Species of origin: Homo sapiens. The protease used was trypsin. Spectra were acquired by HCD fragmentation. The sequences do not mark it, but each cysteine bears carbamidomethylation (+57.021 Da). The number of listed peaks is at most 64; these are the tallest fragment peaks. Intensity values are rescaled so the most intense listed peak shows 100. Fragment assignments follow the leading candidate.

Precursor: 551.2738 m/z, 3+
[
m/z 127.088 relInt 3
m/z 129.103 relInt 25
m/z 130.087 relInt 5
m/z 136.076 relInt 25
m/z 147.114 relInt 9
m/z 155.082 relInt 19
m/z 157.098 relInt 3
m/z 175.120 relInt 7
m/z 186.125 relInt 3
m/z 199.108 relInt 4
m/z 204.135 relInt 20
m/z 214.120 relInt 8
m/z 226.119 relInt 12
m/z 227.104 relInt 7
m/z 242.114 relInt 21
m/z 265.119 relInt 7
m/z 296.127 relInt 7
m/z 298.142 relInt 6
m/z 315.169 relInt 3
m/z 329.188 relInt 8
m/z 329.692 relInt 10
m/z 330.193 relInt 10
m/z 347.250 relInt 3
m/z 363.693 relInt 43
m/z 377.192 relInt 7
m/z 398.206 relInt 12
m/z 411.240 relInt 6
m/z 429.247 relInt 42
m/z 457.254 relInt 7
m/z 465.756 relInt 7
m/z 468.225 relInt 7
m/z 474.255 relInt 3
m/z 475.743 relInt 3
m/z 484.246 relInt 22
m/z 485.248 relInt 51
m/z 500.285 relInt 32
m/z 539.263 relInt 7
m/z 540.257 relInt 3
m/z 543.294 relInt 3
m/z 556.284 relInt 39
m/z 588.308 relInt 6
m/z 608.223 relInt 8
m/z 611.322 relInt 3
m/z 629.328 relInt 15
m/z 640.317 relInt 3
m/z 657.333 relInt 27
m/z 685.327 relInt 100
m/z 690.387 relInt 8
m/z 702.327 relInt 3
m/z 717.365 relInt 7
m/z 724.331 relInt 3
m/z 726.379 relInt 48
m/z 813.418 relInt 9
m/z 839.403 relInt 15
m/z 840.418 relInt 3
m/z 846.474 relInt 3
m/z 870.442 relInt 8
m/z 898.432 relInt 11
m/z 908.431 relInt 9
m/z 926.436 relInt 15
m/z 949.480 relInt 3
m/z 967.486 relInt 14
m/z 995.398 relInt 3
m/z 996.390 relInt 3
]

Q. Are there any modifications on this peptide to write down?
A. No modifications to list.

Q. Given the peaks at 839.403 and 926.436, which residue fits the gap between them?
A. The separation is 87.033, consistent with serine (S) at residue mass 87.032.

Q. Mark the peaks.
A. 127.09 (internal-PG-CO), 129.10 (y1-H2O), 130.09 (y1-NH3), 147.11 (y1), 155.08 (internal-PG), 186.13 (y2-H2O), 199.11 (internal-EP-CO), 204.14 (y2), 214.12 (internal-VN), 226.12 (internal-PQ), 227.10 (internal-EP), 242.11 (internal-PGS), 298.14 (internal-AEP), 315.17 (y6(2+)), 363.69 (y7(2+)), 398.21 (y8-H2O(2+)), 429.25 (y4), 457.25 (a4), 468.23 (b4-NH3), 484.25 (y10(2+)), 485.25 (b4), 500.29 (y5), 539.26 (b5-NH3), 540.26 (y11-NH3(2+)), 556.28 (b5), 611.32 (y6-H2O), 629.33 (y6), 657.33 (a6), 685.33 (b6), 726.38 (y7), 813.42 (y8), 839.40 (b8), 870.44 (y9), 908.43 (b9-H2O), 926.44 (b9), 949.48 (y10-H2O), 967.49 (y10)

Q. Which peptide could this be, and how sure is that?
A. RVNDAEPGSPEAPQGK
P(correct): 0.99

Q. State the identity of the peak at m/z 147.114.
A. mz=147.114; ion=y1; description=the last residue (K), charge 1+

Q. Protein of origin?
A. ATP-dependent RNA helicase DDX51 (DDX51, Q8N8A6), residues 75 to 90.